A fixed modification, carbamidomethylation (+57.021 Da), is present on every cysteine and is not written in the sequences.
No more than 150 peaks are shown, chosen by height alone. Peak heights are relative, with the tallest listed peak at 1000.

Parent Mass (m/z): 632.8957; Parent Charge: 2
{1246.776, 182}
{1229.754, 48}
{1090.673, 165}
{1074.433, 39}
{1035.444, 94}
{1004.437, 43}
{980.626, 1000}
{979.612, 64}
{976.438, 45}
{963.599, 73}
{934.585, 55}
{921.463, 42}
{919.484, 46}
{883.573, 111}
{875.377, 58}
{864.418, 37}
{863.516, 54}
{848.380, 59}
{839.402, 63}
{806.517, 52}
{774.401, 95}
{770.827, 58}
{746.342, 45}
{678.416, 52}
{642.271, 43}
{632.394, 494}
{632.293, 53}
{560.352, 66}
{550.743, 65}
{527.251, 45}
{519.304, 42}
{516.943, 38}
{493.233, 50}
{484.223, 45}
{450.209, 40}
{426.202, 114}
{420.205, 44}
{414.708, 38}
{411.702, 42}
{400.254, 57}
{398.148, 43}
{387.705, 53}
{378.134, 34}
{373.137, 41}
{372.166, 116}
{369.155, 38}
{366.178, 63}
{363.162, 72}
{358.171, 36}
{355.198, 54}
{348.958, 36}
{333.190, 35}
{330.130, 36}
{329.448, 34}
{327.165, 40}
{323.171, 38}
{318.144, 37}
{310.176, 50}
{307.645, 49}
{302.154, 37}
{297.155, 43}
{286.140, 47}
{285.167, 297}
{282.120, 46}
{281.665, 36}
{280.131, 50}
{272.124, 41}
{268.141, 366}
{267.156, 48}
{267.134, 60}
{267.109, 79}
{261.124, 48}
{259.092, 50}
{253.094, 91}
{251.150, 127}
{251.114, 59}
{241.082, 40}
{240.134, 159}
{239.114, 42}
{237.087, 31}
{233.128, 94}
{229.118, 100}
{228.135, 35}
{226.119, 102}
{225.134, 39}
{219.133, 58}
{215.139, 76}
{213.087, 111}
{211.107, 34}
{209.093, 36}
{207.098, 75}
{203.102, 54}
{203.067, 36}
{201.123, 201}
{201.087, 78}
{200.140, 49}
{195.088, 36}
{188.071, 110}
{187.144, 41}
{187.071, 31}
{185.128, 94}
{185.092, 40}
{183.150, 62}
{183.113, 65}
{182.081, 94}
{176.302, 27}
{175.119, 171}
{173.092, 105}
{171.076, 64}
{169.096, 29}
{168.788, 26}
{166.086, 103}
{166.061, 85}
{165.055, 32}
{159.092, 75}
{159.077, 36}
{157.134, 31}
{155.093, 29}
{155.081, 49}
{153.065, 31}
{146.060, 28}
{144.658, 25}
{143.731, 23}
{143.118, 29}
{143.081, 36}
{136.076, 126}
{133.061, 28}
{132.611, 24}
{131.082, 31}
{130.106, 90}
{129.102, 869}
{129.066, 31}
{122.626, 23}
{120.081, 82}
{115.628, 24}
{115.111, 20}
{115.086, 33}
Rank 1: QRPPLISAVKR (confidence 99%)
Molecular formula: C56H101N19O14
Monoisotopic mass: 1263.7775 Da
Precursor error: -0.5 ppm
Share of listed intensity explained: 22%
Bonds covered: 5 of 10
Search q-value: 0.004
From protein: Putative H/ACA ribonucleoprotein complex subunit 4 (dkc-1, O17919)
Protein positions: 170-180
Taxon: Caenorhabditis elegans
Neutral mass: 1263.777 Da
Residues the ladder does not order: Q1-R2, P4-I6, S7-A8, V9-K10
Ion assignments: 980.626 = y9 | 268.141 = b2-NH3 | 285.167 = b2 | 175.119 = y1 | 1090.673 = b10 | 883.573 = y8 | 963.599 = y9-NH3 | 560.352 = y5 | 863.516 = b8 | 267.156 = b2-H2O

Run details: The sample originates from Caenorhabditis elegans. Recorded for this sample: strain: syp-4::ha(ie29); gfp::cosa-1(meIs8); genotype: HA-tagged SYP-4, GFP-tagged COSA-1; material: meiotic nuclei from germline; time: young adult (48 hours after L1); medium: peptone-enriched nematode growth medium with E. coli OP50; treatment: bait: anti-HA antibody (SYP-4::HA); extract: anti-HA immunoprecipitation, in-gel digestion. Protein cleavage by chymotrypsin.